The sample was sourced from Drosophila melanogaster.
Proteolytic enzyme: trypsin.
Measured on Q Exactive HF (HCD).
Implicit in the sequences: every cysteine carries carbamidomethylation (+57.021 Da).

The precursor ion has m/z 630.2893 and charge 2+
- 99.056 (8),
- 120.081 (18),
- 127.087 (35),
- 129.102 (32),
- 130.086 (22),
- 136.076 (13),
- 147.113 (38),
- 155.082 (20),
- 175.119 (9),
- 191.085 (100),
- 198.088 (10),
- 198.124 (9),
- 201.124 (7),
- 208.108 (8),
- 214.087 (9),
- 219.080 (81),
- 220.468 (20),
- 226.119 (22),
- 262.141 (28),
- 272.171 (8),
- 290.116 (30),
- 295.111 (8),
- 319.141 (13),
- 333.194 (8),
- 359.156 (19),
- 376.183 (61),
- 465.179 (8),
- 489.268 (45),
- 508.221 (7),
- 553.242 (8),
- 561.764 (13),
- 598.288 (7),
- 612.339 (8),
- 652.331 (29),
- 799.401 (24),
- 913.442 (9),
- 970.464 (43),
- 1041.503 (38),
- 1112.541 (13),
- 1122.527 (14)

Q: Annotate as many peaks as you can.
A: a2 (191.085), b2 (219.080), y3 (376.183), y4 (489.268), y8 (970.464), y9 (1041.503), y1 (147.113), y1-H2O (129.102), b3 (290.116), y5 (652.331), y2 (262.141), y6 (799.401), b3-CH4SO (226.119), y1-NH3 (130.086), b2-CH4SO (155.082), y3-NH3 (359.156), F immonium (120.081), internal GNF (319.141), Y immonium (136.076), y10 (1112.541), y7 (913.442), prec-CH4SO^2+ (598.288)

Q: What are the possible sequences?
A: M[Oxidation]AAGNFYINDK (99%)

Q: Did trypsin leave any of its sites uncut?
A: None present.

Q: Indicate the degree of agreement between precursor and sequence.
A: The mass error is -0.9 ppm, as the calculated m/z is 630.2899.

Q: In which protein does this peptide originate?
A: Multifunctional fusion protein (P5CDh1, Q8T3P0), residues 509 to 519.

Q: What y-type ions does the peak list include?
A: y1, y2, y3, y4, y5, y6, y7, y8, y9 and y10.